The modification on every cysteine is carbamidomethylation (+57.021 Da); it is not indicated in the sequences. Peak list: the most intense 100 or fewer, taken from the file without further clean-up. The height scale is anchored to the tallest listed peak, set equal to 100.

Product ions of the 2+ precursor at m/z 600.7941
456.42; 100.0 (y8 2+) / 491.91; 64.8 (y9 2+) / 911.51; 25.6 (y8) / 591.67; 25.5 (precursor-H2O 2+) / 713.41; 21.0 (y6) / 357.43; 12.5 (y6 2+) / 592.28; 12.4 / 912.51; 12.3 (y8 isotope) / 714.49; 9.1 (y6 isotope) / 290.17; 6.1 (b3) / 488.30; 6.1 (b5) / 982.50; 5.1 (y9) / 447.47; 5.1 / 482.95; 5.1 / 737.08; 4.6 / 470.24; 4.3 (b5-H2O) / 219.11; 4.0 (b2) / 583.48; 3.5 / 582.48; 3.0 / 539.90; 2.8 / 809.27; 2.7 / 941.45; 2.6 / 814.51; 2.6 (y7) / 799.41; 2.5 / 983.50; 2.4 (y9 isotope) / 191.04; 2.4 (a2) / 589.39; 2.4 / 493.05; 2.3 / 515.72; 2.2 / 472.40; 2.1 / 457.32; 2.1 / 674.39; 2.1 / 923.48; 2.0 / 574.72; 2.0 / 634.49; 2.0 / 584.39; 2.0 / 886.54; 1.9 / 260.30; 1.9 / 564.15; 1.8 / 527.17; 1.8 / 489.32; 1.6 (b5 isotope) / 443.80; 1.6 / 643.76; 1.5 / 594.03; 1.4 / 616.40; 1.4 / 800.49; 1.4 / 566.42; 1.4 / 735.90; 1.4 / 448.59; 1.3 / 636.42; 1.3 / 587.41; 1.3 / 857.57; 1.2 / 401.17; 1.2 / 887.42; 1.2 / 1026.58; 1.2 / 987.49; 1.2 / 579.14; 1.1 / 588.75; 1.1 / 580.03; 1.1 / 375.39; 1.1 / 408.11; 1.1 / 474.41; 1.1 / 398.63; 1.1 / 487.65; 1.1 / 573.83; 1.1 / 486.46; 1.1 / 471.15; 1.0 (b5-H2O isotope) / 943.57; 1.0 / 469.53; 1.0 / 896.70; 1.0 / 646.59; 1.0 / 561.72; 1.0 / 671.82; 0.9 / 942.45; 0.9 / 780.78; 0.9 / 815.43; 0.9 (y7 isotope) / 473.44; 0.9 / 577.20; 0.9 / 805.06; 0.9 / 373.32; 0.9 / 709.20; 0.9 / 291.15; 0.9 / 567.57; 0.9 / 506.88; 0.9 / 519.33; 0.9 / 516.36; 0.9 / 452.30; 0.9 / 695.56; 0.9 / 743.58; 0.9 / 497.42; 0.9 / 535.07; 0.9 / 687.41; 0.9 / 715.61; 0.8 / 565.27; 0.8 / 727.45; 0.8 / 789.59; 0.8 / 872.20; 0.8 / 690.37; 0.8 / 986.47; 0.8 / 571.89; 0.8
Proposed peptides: {"SMAPTPPTGWR": 0.99}
Chemical formula: C53H81N15O15S
Calculated mass: 1199.5757 Da
Share of listed intensity explained: 70%
Cleavages seen: 4 of 10
Stretches of unproven order: S1-M2, P6-R11

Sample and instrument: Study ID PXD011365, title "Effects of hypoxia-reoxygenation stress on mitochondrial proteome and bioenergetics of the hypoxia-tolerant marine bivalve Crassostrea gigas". Species: Magallana gigas. Recorded for this sample: material: gill mitochondria; extract: phosphoprotein-enriched mitochondrial proteins. The digest was prepared with trypsin. Fragment tolerance: 0.5 m/z.